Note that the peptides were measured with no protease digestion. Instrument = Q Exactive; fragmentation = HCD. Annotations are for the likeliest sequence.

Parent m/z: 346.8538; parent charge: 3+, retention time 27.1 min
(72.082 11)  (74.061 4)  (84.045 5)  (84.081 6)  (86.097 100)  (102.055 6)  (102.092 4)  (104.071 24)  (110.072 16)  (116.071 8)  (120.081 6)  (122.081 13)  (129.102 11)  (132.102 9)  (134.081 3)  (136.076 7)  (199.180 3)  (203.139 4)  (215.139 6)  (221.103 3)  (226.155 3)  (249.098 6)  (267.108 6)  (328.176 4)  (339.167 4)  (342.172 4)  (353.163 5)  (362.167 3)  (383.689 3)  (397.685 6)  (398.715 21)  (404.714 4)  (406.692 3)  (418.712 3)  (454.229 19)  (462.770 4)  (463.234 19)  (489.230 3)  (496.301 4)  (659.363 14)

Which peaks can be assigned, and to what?
- imm(E-H2O), 84.045
- imm(L/I), 86.097
- imm(E), 102.055
- imm(H), 110.072
- y1, 132.102
- imm(Y), 136.076
- y2, 203.139
- a2, 215.139
- int. EH-H2O, 249.098
- int. EH, 267.108
- y6(2+), 398.715
- b6(2+), 418.712
- b7(2+), 454.229
- y7(2+), 463.234
- y4, 496.301
- y5, 659.363

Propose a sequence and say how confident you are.
IEHYRHAL
Chance of being right: 0.99

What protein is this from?
UDP-N-acetylglucosamine--peptide N-acetylglucosaminyltransferase 110 kDa subunit (OGT, O15294), residues 109 to 116.